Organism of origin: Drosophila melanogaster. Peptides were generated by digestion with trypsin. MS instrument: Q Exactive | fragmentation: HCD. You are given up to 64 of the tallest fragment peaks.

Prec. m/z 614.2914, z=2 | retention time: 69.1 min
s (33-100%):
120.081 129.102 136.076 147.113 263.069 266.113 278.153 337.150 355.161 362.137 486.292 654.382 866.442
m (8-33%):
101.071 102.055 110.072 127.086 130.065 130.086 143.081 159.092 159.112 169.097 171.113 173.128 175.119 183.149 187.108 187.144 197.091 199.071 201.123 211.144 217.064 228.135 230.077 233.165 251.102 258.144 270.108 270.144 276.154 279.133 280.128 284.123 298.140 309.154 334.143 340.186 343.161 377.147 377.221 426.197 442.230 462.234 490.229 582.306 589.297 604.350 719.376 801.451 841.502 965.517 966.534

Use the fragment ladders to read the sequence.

Precursor (2+) at m/z 614.2914: neutral mass 1226.568 Da.

Beginning at water plus a proton (19.018), read the y ions from the C-terminus:
y1 147.113: +128.095 = K
y2 278.153: +131.040 = M
y3 377.221: +99.068 = V
y5 604.350: +227.129 = a gap (could be A + R, or L/I + N, or Q + V, in either order)
y6 719.376: +115.026 = D
y7 866.442: +147.066 = F
y8 965.517: +99.075 = V
The last y ion falls 262.06 short of MH+, which corresponds to a gap (could be D + M(+15.99), in either order)

b ions in order from the N-terminus, measured from a proton (1.007):
b2 263.069: +262.062 = a gap (could be D + M(+15.99), or M + M, in either order)
b3 362.137: +99.068 = V

These steps get as far as [262.062]VFD[227.129]VMK, leaving the gaps open.

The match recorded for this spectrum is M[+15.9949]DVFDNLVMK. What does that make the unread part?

M[+15.9949]D accounts for the 262.062 gap (calc. 262.062).
NL accounts for the 227.129 gap (calc. 227.127).
Total: 1226.568 Da calculated, 1226.568 Da from the precursor.

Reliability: 99%
Ions assigned: 147.11 y1 | 278.15 y2 | 377.22 y3 | 604.35 y5 | 719.38 y6 | 866.44 y7 | 965.52 y8 | 263.07 b2 | 362.14 b3 | 129.10 y1-18 | 130.09 y1-17 | 199.07 b2-64 | 298.14 b3-64 | 334.14 a3 | 343.16 internal DNL | 377.15 internal FDN | 442.23 internal DNLV | 490.23 internal FDNL | 120.08 imm(F)